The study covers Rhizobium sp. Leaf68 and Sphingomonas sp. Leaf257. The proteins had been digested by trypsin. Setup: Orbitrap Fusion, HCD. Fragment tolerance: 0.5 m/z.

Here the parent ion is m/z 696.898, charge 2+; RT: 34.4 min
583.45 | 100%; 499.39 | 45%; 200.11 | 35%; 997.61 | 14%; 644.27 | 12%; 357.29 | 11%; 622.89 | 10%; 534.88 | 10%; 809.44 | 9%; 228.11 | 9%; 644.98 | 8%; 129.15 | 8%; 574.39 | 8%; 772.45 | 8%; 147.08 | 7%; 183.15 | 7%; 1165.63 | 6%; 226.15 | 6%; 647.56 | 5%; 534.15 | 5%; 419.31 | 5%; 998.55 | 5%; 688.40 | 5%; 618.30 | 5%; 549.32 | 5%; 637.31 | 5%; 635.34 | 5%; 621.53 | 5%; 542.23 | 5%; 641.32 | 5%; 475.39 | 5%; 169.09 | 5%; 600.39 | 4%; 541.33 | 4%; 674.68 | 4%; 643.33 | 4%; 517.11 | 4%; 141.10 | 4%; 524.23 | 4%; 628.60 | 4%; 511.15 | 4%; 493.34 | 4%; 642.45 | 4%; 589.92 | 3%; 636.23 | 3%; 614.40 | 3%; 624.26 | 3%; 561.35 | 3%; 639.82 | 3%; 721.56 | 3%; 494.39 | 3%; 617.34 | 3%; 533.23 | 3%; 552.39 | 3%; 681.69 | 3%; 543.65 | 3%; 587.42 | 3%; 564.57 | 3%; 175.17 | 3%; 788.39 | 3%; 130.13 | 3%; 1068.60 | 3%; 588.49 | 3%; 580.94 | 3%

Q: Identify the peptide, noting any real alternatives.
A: NIPAPKGDATAPLK
Probability correct: 99%
Lower-ranked matches: -

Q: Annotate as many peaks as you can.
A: 583.45 is y12²⁺ | 499.39 is y10²⁺ | 200.11 is a2 | 997.61 is y10 | 357.29 is y3 | 534.88 is y11²⁺ | 228.11 is b2 | 129.15 is y1-H2O | 772.45 is y8 | 147.08 is y1 | 1165.63 is y12 | 998.55 is y10 isotope | 621.53 is b6 | 475.39 is b5-H2O | 600.39 is y6 | 493.34 is b5 | 1068.60 is y11